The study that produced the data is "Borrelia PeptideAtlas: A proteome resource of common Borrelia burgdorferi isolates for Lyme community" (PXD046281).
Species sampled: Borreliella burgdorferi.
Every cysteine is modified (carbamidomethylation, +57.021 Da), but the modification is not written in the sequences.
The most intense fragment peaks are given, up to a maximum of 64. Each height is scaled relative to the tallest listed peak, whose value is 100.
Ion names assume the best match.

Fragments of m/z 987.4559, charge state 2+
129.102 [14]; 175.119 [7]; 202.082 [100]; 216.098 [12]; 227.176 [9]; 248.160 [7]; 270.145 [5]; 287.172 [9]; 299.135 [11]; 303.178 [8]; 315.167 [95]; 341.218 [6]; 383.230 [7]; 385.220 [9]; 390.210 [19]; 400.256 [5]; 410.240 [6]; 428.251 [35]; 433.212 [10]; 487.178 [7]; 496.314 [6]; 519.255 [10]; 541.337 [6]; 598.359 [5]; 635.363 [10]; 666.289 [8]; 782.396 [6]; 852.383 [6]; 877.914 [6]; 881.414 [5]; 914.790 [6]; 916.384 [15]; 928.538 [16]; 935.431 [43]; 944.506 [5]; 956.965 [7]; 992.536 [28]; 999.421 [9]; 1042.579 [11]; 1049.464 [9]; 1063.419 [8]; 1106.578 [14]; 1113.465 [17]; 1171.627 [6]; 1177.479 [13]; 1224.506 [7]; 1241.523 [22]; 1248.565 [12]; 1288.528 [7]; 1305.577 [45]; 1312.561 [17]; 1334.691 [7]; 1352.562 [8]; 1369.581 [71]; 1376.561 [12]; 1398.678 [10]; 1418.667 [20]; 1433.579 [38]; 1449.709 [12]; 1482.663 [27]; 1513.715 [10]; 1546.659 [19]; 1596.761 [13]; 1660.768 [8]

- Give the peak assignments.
  y1 at 175.119 | y3 at 303.178 | y4 at 390.210 | y5 at 519.255 | y6 at 666.289 | y8 at 916.384 | y9 at 1063.419 | y12 at 1376.561 | y13 at 1433.579 | y14 at 1546.659 | b2 at 202.082 | b3 at 315.167 | b4 at 428.251 | b5 at 541.337 | b6 at 598.359 | y8-CH4SO at 852.383 | y9-CH4SO at 999.421 | y10-CH4SO at 1113.465 | y11-CH4SO at 1241.523 | y12-CH4SO at 1312.561 | y13-CH4SO at 1369.581 | y14-CH4SO at 1482.663 | y16-H2O++ at 877.914 | y17-NH3++ at 935.431 | b4-H2O at 410.240 | a3 at 287.172 | a4 at 400.256 | internal SGA at 216.098 | internal IL at 227.176 | internal NIL at 341.218

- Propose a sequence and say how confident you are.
  SNILLGAQNM(ox)SYM(ox)ESGAR (near certain)

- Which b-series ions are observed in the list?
  b2, b3, b4, b5 and b6.